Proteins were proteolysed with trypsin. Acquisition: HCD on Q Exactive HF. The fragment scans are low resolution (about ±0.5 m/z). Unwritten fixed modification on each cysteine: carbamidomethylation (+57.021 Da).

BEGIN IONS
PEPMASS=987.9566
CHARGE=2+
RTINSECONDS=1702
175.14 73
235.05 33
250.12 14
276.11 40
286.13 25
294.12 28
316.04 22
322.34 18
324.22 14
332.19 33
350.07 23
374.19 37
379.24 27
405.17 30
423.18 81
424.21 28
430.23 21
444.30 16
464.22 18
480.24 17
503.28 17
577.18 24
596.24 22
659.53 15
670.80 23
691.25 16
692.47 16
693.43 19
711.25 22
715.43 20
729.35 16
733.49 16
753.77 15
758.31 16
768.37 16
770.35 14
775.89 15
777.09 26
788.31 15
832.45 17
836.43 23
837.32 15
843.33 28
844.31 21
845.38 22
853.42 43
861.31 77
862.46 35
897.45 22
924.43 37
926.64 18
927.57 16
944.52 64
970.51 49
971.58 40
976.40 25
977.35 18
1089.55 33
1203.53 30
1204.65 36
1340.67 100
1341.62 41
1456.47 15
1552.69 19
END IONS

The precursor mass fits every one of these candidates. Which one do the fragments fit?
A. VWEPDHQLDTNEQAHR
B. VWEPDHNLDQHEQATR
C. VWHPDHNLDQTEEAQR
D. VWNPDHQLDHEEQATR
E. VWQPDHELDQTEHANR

C.

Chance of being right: 99%
Fragment annotation: y1 at 175.14, y3 at 374.19, y4 at 503.28, y7 at 861.31, y8 at 976.40, y9 at 1089.55, y10 at 1203.53, y11 at 1340.67, y11++ at 670.80, y13 at 1552.69, y13++ at 777.09, y14++ at 845.38, b2 at 286.13, b3 at 423.18, y7-H2O at 843.33, b3-H2O at 405.17, b3 iso1 at 424.21, y7 iso1 at 862.46, y8 iso1 at 977.35, y11 iso1 at 1341.62